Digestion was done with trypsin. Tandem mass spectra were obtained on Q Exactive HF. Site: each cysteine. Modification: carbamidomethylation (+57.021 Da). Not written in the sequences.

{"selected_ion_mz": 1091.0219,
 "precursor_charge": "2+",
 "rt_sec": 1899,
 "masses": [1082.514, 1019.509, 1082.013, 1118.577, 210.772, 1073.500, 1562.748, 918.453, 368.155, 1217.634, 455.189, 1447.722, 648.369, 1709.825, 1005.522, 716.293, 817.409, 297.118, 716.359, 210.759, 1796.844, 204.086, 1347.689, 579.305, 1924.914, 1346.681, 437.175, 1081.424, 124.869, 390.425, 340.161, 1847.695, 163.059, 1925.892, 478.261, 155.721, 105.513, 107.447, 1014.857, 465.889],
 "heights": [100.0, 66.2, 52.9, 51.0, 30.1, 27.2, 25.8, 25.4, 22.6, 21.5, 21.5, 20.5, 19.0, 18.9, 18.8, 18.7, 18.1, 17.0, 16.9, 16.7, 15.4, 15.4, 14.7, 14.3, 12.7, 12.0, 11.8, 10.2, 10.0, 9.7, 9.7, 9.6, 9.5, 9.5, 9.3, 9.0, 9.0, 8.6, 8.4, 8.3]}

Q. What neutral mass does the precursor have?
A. It comes to 2180.029 Da, via (m/z − 1.00728) × 2.

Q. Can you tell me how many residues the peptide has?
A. It has 20 residues.

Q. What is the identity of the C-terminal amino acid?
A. The residue is arginine (R).

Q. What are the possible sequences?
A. QQGASFDTEVVTTTHTTTTR
Estimated confidence: near certain

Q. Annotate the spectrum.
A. y4 478.261, y5 579.305, y6 716.359, y7 817.409, y8 918.453, y9 1019.509, y10 1118.577, y11 1217.634, y12 1346.681, y13 1447.722, y14 1562.748, y15 1709.825, y16 1796.844, y18 1924.914, b3-NH3 297.118, b4-NH3 368.155, b5-NH3 455.189, b7-H2O 716.293, prec-H2O 2+ 1082.013, prec-NH3 2+ 1082.514, int. TTH 340.161, y12 13C 1347.689

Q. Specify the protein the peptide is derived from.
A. Band 4.1-like protein 1 (LOC116288924, A0A6P8HGD4, Actinia tenebrosa), residues 857 to 876.

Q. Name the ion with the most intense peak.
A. Ion: prec-NH3 2+. m/z: 1082.514. Corresponds to the whole peptide after loss of ammonia.